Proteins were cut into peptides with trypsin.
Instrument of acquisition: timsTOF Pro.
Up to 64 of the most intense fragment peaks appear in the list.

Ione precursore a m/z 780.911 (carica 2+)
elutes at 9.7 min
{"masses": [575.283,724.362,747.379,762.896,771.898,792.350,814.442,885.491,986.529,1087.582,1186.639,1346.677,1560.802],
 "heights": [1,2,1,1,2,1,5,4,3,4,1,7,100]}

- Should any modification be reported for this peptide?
  Yes, the peptide is modified: carbamidomethylation on C3.

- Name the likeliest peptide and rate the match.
  LTC[Carbamidomethyl]VTTASAQKPQR (confidence 99%)

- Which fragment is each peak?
  * 814.442 = y7
* 885.491 = y8
* 986.529 = y9
* 1087.582 = y10
* 1186.639 = y11
* 1346.677 = y12
* 724.362 = y13(2+)
* 575.283 = b5
* 747.379 = b7
* 771.898 = prec-18(2+)
* 1560.802 = prec